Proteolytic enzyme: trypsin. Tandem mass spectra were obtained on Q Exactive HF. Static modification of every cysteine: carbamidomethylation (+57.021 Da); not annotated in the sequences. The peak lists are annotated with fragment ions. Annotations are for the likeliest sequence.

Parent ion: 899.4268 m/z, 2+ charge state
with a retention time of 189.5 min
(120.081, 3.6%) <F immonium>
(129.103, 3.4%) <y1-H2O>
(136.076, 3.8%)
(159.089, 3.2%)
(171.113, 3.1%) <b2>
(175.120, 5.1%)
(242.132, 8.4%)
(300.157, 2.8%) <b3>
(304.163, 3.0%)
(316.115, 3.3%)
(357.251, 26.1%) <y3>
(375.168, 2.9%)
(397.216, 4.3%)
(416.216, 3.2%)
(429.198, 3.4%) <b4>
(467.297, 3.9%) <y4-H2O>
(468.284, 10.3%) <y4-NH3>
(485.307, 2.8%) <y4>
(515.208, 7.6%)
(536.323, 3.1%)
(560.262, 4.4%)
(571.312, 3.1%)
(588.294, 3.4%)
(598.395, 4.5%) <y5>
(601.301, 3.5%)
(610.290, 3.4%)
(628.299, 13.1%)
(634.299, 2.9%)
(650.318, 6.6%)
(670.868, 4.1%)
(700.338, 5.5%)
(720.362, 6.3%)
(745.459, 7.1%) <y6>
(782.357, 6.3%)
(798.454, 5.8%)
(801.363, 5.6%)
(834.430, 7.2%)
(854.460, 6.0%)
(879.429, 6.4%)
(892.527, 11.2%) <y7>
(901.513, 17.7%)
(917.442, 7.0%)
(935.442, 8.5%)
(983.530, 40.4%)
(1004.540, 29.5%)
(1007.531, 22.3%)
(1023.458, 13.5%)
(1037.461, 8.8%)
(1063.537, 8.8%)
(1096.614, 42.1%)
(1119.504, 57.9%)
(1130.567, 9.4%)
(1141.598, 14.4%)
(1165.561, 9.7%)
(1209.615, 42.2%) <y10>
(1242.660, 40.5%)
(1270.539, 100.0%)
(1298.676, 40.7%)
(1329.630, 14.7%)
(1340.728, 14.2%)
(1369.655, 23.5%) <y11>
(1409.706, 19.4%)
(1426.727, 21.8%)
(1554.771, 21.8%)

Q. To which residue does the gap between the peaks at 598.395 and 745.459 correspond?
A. A residue mass of 147.068, that of phenylalanine (F), matches the observed gap of 147.064.

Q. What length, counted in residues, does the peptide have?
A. Residues: 15.

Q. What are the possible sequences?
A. IGEECDSDFFLQPLK (prob. 0.99)

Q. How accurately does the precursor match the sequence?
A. The m/z calculates to 899.4218, so the error is +5.5 ppm.

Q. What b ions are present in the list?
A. b2, b3 and b4.

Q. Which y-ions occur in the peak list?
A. y3, y4, y5, y6, y7, y10 and y11.

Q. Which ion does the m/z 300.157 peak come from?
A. m/z 300.157: b3, the first 3 residues (IGE), charge 1+.